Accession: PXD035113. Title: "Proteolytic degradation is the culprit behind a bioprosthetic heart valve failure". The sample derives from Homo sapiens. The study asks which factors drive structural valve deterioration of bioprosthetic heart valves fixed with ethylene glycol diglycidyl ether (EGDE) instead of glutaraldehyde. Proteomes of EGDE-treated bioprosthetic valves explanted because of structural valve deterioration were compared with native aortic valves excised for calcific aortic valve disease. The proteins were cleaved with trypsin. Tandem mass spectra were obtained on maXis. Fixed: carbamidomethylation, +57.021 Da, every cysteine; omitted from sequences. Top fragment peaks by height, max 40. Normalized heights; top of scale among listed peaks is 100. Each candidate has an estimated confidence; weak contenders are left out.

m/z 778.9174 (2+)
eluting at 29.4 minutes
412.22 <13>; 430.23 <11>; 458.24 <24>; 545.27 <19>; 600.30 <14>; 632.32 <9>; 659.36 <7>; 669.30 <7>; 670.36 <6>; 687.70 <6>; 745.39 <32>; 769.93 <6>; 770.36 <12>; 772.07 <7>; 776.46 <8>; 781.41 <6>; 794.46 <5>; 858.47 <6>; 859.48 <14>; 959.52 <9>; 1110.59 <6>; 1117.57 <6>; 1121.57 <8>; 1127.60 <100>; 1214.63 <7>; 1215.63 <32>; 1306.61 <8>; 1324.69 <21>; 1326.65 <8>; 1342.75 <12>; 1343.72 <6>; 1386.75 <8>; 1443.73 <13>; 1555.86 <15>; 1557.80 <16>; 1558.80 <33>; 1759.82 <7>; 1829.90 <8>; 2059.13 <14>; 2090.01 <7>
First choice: LTQSPATLSLSPGER
Confidence in the match: 0.99
Modified residues: none
Elemental formula: C66H113N19O24
Mass error: -0.2 ppm
Cleavages seen: 8 of 14
Peptide ends: one end was not made by the enzyme
Peak annotations: 458.24: y4 | 545.27: y5 | 745.39: y7 | 858.47: y8 | 959.52: y9 | 1127.60: y11 | 1214.63: y12 | 1443.73: y14 | 430.23: b4 | 1110.59: y11-NH3 | 1324.69: y13-H2O | 412.22: b4-H2O